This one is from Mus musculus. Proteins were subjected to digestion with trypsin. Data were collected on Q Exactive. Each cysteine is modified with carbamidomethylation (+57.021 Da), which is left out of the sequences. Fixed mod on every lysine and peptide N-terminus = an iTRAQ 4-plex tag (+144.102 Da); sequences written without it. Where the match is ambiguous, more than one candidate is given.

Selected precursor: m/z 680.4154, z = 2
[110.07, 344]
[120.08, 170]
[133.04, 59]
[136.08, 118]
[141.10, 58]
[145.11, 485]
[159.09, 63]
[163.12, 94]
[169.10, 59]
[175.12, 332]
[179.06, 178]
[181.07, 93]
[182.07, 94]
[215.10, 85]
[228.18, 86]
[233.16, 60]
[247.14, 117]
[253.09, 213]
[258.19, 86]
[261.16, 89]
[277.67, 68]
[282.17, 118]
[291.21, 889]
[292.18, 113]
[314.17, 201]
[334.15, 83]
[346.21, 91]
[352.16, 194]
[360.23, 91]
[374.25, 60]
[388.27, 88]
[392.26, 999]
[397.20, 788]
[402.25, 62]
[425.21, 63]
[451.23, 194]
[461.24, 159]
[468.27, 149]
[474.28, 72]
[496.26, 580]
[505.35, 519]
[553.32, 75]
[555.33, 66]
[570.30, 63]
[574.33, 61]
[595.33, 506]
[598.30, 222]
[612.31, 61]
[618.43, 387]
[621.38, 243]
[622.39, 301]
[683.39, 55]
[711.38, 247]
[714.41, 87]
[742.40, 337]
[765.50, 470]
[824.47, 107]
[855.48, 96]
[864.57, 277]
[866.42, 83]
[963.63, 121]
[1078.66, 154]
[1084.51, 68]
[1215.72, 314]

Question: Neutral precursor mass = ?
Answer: 1358.816 Da, calculated as (m/z − 1.00728) × 2.

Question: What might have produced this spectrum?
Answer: {"HDVVFLITK": 0.99}

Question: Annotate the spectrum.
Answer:
  110.07 H immonium
  120.08 F immonium
  145.11 cleaved tag
  215.10 internal DV
  233.16 internal FL-CO
  247.14 internal VF
  261.16 internal FL
  282.17 b1
  291.21 y1
  314.17 internal DVV
  346.21 internal VVF
  360.23 internal VFL
  374.25 y2-H2O
  392.26 y2
  397.20 b2
  461.24 internal DVVF
  468.27 a3
  496.26 b3
  505.35 y3
  595.33 b4
  618.43 y4
  714.41 a5
  742.40 b5
  765.50 y5
  855.48 b6
  864.57 y6
  963.63 y7
  1078.66 y8

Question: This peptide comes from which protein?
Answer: Clathrin heavy chain 1 (Cltc, Q68FD5), residues 270 to 278; it is shared, with other genes numbering 1.

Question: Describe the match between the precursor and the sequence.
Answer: Referenced to the computed m/z of 680.4156, the error is -0.2 ppm.

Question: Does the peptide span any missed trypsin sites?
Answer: No missed cleavages.